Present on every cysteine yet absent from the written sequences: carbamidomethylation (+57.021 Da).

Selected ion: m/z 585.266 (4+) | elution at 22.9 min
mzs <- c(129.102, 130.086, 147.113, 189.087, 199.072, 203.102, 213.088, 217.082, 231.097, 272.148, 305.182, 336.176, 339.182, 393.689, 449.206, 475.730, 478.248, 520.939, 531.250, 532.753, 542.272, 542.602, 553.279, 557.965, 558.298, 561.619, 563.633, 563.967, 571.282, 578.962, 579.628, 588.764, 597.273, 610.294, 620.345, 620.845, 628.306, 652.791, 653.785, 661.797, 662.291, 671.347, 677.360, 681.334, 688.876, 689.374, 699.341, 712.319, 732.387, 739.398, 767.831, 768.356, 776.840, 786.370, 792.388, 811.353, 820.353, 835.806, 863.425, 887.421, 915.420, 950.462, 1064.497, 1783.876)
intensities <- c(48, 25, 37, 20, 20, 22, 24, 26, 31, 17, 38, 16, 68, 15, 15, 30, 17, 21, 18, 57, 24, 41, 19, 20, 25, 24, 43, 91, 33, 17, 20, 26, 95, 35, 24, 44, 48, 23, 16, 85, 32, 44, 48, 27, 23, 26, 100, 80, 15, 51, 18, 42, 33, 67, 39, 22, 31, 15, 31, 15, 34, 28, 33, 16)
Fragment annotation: 129.10 (y1-H2O), 130.09 (y1-NH3), 147.11 (y1), 189.09 (int SE-CO), 199.07 (int SE-H2O), 203.10 (int ET-CO), 213.09 (int ET-H2O), 217.08 (int SE), 231.10 (int ET), 305.18 (y3), 339.18 (y6(2+)), 393.69 (b8(2+)), 449.21 (b9-H2O(2+)), 475.73 (y9(2+)), 532.75 (y10(2+)), 553.28 (b5-H2O), 558.30 (y5-H2O), 571.28 (b5), 588.76 (y11-NH3(2+)), 597.27 (y11(2+)), 610.29 (b6-H2O), 628.31 (b6), 652.79 (y12-H2O(2+)), 661.80 (y12(2+)), 671.35 (a7), 677.36 (y6), 681.33 (b7-H2O), 699.34 (b7), 712.32 (y13(2+)), 767.83 (y14-H2O(2+)), 768.36 (b8-H2O), 776.84 (y14(2+)), 786.37 (b8), 792.39 (y7), 811.35 (y15-H2O(2+)), 820.35 (y15(2+)), 863.43 (y8), 887.42 (a9), 915.42 (b9), 950.46 (y9), 1064.50 (y10)
Sequence: EARDVGASETEENSADTRDSAK (prob. 99%)
Backbone bonds with an ion: 14 of 21 | Observed mass: 2337.035 Da

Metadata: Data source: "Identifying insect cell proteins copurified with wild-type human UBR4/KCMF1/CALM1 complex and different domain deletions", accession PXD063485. Material from Trichoplusia ni was analysed. Sample details: strain: High Five cells; material: purified recombinant human UBR4/KCMF1/CALM1 complex with copurified insect proteins; extract: HisTrap affinity and size-exclusion purification. Cleaved with trypsin. Data were collected with HCD fragmentation on Orbitrap Exploris 480.